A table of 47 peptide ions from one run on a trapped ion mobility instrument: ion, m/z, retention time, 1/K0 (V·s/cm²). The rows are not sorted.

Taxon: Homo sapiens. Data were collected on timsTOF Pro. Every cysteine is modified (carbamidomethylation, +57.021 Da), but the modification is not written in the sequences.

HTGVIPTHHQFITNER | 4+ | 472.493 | 27.9 min | 0.816
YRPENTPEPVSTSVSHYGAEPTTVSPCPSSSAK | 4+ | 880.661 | 45.2 min | 1.095
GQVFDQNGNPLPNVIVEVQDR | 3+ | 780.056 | 79.6 min | 0.940
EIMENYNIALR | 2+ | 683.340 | 58.5 min | 0.972
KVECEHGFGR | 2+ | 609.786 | 11.1 min | 0.900
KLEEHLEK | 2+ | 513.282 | 7.5 min | 0.850
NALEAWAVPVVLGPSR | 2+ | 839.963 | 86.5 min | 1.078
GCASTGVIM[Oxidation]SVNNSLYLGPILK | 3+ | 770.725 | 84.1 min | 1.011
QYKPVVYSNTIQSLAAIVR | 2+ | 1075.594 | 77.8 min | 1.254
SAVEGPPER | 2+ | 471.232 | 19.2 min | 0.817
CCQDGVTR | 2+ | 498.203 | 2.0 min | 0.835
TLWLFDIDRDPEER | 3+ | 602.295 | 79.7 min | 0.835
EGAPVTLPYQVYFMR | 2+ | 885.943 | 86.0 min | 1.078
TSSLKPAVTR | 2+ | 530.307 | 17.8 min | 0.906
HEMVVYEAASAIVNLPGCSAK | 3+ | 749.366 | 76.2 min | 1.052
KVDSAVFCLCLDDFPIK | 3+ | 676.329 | 87.6 min | 0.877
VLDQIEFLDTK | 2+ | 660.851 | 49.2 min | 0.972
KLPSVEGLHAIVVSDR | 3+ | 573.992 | 54.3 min | 0.901
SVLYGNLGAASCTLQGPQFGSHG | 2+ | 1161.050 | 70.0 min | 1.247
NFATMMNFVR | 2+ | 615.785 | 70.9 min | 0.926
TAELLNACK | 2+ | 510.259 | 30.1 min | 0.843
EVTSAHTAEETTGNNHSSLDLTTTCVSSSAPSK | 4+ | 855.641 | 40.8 min | 1.067
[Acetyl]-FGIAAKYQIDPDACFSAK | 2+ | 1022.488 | 75.9 min | 1.213
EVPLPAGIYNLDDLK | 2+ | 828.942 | 83.5 min | 1.063
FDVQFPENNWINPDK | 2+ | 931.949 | 80.1 min | 1.126
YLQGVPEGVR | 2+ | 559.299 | 40.4 min | 0.875
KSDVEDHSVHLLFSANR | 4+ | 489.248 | 41.5 min | 0.845
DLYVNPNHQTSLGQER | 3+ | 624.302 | 39.7 min | 0.852
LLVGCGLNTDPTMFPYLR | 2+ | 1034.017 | 91.2 min | 1.172
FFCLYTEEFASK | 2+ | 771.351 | 73.0 min | 1.030
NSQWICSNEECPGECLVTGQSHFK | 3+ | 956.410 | 57.9 min | 1.092
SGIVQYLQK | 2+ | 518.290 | 45.4 min | 0.852
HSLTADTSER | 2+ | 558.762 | 13.7 min | 0.897
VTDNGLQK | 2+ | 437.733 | 9.8 min | 0.780
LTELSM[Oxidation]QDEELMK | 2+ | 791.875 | 49.7 min | 1.060
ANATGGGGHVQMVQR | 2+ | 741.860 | 19.5 min | 1.024
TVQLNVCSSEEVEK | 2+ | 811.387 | 42.1 min | 1.048
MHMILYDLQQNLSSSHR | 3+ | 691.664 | 63.2 min | 0.927
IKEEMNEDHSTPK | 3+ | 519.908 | 16.8 min | 0.830
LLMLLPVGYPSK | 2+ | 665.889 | 84.7 min | 0.960
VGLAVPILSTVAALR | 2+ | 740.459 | 99.5 min | 1.017
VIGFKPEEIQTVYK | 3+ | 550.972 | 56.9 min | 0.882
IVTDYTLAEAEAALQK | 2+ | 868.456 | 74.9 min | 1.189
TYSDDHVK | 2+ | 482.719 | 0.8 min | 0.828
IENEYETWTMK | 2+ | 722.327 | 51.0 min | 1.004
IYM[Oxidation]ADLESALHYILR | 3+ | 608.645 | 90.5 min | 0.909
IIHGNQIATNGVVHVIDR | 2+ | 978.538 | 44.8 min | 1.225